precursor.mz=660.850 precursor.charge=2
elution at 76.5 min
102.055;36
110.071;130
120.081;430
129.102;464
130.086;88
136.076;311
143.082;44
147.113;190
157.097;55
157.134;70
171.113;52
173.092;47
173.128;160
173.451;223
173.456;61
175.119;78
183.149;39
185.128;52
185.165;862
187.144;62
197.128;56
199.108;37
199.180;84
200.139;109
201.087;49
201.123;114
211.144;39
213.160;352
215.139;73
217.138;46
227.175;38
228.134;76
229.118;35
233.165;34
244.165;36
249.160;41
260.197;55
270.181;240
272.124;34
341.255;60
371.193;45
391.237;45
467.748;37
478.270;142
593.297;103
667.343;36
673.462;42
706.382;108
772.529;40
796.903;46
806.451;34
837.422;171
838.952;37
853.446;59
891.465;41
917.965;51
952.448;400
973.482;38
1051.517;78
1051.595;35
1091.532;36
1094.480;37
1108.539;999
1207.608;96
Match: IVGVDMLDSMLK
Estimated probability: 99%
PTMs: none
Chemical formula: C57H101N13O18S2
Calculated mass: 1319.6829 Da
Source protein: Methyltransferase (SMUL_0906, A0AA86DXL6)
Location: 526-537
Fragment matches: 147.113 (y1 +K); 260.197 (y2 +L); 391.237 (y3 +M); 478.270 (y4 +S); 593.297 (y5 +D); 706.382 (y6 +L); 837.422 (y7 +M); 952.448 (y8 +D); 1051.517 (y9 +V); 1108.539 (y10 +G); 1207.608 (y11 +V); 213.160 (b2 +IV); 270.181 (b3 +G); 129.102 (y1-H2O); 130.086 (y1-NH3); 185.165 (a2); 157.097 (VG internal); 201.123 (LD-CO internal); 229.118 (LD internal); 272.124 (GVD internal); 371.193 (VGVD internal)

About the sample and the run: The study's record names Sulfurospirillum multivorans and Sulfurospirillum cavolei NBRC 109482. Sample details: material: cells; extract: crude extract, short SDS gel cleanup. Protease for the digest: trypsin. The instrument was Orbitrap Fusion, and the fragmentation method was HCD.